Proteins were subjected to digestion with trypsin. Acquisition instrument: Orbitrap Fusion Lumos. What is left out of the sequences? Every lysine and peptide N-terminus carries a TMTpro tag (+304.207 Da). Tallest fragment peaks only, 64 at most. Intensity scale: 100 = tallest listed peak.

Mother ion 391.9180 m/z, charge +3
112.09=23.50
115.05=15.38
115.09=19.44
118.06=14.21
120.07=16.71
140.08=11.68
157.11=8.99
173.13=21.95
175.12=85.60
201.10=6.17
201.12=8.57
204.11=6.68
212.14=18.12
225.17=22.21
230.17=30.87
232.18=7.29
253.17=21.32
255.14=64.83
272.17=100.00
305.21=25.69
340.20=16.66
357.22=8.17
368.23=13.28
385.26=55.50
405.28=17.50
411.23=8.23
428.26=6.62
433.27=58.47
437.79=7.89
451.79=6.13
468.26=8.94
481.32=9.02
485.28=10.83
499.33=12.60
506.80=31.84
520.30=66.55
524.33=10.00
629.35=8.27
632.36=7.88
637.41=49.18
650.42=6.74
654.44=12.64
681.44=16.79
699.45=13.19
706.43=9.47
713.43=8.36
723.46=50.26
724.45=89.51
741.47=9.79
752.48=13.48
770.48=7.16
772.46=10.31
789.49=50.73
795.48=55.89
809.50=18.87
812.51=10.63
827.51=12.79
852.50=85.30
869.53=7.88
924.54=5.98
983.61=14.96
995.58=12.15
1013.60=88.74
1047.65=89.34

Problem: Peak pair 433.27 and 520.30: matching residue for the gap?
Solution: The residue matching the gap of 87.03 is serine (S), residue mass 87.03.

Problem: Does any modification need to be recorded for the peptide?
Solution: None.

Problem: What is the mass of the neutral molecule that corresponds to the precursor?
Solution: The value is 1172.732 Da, the product of (m/z − 1.00728) and 3.

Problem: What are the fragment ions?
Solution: 112.09 -> imm R-NH3; 157.11 -> y1-H2O+; 173.13 -> int. SI-CO; 175.12 -> y1+; 201.12 -> int. SI; 255.14 -> y2-NH3+; 272.17 -> y2+; 305.21 -> intact tag; 357.22 -> int. SIR; 368.23 -> y3-NH3+; 385.26 -> y3+; 405.28 -> a2+; 428.26 -> int. ASIR; 433.27 -> b2+; 451.79 -> b6++; 520.30 -> b3+; 524.33 -> y4-NH3+; 637.41 -> y5-NH3+; 654.44 -> y5+; 723.46 -> y6-H2O+; 724.45 -> y6-NH3+; 741.47 -> y6+; 772.46 -> b5-NH3+; 789.49 -> b5+; 795.48 -> y7-NH3+; 812.51 -> y7+

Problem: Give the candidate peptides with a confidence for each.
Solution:
1. GASIRIPR, probability 99%

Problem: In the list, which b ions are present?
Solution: b2, b3, b5 and b6.

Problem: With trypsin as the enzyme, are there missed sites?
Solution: The enzyme failed to cut after R5, giving a count of 1.

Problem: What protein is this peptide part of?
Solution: Glutamine synthetase (Glul, P15105), residues 320 to 327.